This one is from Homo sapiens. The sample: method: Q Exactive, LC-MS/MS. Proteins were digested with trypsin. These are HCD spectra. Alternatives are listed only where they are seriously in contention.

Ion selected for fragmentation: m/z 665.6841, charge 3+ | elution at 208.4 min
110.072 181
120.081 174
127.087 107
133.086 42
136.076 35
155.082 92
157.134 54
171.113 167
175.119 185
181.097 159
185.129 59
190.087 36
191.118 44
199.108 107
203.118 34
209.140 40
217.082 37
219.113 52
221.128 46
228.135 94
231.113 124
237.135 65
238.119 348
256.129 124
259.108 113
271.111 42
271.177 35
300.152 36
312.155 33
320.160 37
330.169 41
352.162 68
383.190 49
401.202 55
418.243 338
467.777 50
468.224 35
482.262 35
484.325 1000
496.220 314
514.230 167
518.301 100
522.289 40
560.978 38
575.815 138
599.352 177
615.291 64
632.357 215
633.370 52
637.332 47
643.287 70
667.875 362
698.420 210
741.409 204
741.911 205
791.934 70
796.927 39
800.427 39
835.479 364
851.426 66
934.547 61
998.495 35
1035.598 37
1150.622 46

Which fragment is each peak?
immonium H = 110.072 | immonium F = 120.081 | int GP-CO = 127.087 | int GP = 155.082 | int AL-CO = 157.134 | int PT-CO = 171.113 | y1 = 175.119 | int PT-H2O = 181.097 | int AL = 185.129 | int FA-CO = 191.118 | int PT = 199.108 | int VH-CO = 209.140 | int DT = 217.082 | int FA = 219.113 | a2 = 231.113 | int VH = 237.135 | int GPT-H2O = 238.119 | int GPT = 256.129 | b2 = 259.108 | y2-NH3 = 271.177 | int VDP = 312.155 | int TFA = 320.160 | int HVD = 352.162 | int ALDT = 401.202 | y7++ = 418.243 | y8++ = 467.777 | y4 = 484.325 | b5-H2O = 496.220 | b5 = 514.230 | y9++ = 518.301 | y10++ = 575.815 | y5 = 599.352 | y11++ = 632.357 | b6-H2O = 643.287 | y12++ = 667.875 | y6 = 698.420 | y13++ = 741.409 | y13++ 13C = 741.911 | y14++ = 791.934 | y7 = 835.479 | y8 = 934.547 | y9 = 1035.598 | y10 = 1150.622

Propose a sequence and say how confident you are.
[Gln->pyro-Glu]-QFGPTFALDTVHVDPVIR [0.99]